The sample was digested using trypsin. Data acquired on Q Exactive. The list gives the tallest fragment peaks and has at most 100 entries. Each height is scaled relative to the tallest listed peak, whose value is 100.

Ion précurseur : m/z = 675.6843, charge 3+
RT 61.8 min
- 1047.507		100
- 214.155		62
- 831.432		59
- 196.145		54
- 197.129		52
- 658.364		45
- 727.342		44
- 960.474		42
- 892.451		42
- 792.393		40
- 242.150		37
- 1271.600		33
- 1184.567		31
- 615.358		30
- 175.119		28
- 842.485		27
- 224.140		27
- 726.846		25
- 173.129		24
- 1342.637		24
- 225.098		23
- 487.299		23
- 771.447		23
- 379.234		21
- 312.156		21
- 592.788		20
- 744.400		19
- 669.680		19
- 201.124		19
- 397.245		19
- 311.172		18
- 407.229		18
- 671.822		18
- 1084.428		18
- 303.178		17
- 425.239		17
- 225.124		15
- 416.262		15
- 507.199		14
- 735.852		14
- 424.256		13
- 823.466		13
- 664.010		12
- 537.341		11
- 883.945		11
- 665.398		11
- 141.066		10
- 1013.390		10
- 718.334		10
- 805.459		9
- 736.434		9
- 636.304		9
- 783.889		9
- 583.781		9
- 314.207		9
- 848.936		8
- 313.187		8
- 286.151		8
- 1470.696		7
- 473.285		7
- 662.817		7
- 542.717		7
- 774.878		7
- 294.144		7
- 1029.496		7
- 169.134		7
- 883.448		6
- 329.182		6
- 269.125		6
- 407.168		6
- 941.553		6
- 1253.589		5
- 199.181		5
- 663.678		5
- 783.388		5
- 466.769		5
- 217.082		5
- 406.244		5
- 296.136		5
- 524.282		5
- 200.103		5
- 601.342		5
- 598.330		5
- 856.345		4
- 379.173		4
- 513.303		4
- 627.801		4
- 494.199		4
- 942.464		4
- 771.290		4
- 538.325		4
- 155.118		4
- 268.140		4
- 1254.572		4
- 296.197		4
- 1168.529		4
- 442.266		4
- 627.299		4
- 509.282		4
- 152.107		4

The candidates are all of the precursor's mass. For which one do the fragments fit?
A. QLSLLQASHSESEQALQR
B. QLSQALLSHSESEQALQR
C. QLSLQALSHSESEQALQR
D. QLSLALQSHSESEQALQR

Pick A, QLSLLQASHSESEQALQR. Matches among the b and y ions: 23 for A, 17 for B, 19 for C and 20 for D.

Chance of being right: 99%
Ion assignments:
- 1047.507: y9
- 214.155: a2
- 831.432: y7
- 727.342: y13-NH3 2+
- 960.474: y8
- 892.451: y16 2+
- 792.393: y14 2+
- 242.150: b2
- 1271.600: y11
- 1184.567: y10
- 615.358: y5
- 175.119: y1
- 224.140: b2-H2O
- 726.846: y13-H2O 2+
- 173.129: internal LS-CO
- 1342.637: y12
- 225.098: internal SH
- 487.299: y4
- 312.156: b3-NH3
- 592.788: y10 2+
- 744.400: y6
- 669.680: precursor-H2O 3+
- 201.124: internal LS
- 311.172: b3-H2O
- 671.822: y12 2+
- 303.178: y2
- 425.239: b4-NH3
- 225.124: b2-NH3
- 416.262: y3
- 735.852: y13 2+
- 424.256: b4-H2O
- 823.466: b8-H2O
- 537.341: b5-H2O
- 883.945: y16-NH3 2+
- 665.398: b6-H2O
- 736.434: b7-H2O
- 636.304: y11 2+
- 783.889: y14-H2O 2+ iso1
- 583.781: y10-H2O 2+
- 314.207: internal LSL
- 848.936: y15 2+
- 313.187: internal LQA
- 286.151: y2-NH3
- 1470.696: y13
- 662.817: y12-H2O 2+
- 1029.496: y9-H2O
- 883.448: y16-H2O 2+
- 329.182: b3
- 1253.589: y11-H2O
- 783.388: y14-H2O 2+
- 217.082: internal SE
- 296.136: internal ASH
- 524.282: b10-H2O 2+
- 200.103: internal QA
- 598.330: y5-NH3
- 627.801: y11-H2O 2+ iso1
- 942.464: y8-H2O
- 538.325: b5-NH3
- 1254.572: y11-NH3
- 296.197: internal LSL-H2O
- 442.266: b4
- 627.299: y11-H2O 2+
Likely also present: C[+57.0215]SHWAEGGAGAVALGQAVQR [z=3] - y4 473.285, y5 601.342, y6 658.364, b6 771.290, y7 771.447, y8 842.485, y9 941.553, b10 1013.390, b11 1084.428